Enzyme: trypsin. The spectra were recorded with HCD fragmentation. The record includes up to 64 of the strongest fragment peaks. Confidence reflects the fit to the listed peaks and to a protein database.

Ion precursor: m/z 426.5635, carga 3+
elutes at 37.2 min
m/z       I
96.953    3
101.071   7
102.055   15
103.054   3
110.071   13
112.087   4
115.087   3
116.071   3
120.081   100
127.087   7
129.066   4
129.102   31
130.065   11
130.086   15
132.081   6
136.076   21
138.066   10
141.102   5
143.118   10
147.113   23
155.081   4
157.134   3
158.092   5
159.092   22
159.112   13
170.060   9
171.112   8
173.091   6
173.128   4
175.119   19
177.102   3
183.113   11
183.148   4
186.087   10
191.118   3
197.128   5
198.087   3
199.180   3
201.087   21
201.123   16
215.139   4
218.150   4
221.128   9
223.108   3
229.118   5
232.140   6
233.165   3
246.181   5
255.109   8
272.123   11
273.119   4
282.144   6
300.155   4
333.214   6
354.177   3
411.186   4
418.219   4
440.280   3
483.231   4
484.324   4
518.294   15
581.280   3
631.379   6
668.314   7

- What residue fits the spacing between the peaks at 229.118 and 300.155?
  The residue mass of alanine (A) is 71.037, which matches the gap of 71.037.

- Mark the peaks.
    101.07 immonium Q
  102.06 a1
  120.08 immonium F
  129.10 y1-H2O
  130.09 y1-NH3
  147.11 y1
  201.12 a2
  229.12 b2
  246.18 y2
  255.11 GQS-H2O internal
  272.12 AEA internal
  273.12 GQS internal
  282.14 b3-H2O
  300.16 b3
  333.21 y3
  411.19 b4-H2O
  518.29 y5
  631.38 y6

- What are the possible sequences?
  1) EVAEAFLGQSVK, probability 99%

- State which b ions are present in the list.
  b2 and b3.

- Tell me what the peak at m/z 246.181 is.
  The ion y2 gives the peak at m/z 246.181; it corresponds to the last 2 residues (VK), charge 1+.